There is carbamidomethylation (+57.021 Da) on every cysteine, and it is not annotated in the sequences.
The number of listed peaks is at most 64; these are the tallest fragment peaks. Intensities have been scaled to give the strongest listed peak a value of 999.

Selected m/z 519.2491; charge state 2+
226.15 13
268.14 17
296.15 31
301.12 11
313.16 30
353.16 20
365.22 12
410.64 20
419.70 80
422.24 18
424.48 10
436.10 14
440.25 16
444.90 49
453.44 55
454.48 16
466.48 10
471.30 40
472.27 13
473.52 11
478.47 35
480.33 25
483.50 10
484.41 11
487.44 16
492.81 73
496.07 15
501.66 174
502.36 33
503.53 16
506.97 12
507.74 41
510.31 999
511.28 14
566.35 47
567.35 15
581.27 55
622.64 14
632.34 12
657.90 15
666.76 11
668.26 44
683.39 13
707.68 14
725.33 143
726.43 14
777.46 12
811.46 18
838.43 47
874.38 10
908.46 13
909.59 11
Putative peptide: QAIGSTDAM[Oxidation]K
Confidence: 99%
Modifications: oxidation on M9
Theoretical neutral mass: 1036.4859 Da
Error: -2.2 ppm
Intensity explained: 59%
Backbone bonds with an ion: 5 of 9
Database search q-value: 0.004
Protein: Trigger factor (tig, P80698)
Taxon: Bacillus subtilis
Order taken from the database: Q1-A2, D7-K10
Assignments: y4+ (480.33), y5+ (581.27), y6+ (668.26), y7+ (725.33), y8+ (838.43), y8++ (419.70), b3+ (313.16), b3-NH3+ (296.15), precursor-H2O++ (510.31)

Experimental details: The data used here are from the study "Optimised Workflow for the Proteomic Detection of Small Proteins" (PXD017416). Taxon: Bacillus subtilis subsp. subtilis str. 168. Recorded for this sample: strain: 168 trp+; material: cells (intracellular proteins); extract: Lys-C digest; method: LTQ Orbitrap Elite, CID. Precursor fragmentation: CID. Fragments were measured at unit resolution, so match them within 0.5 m/z.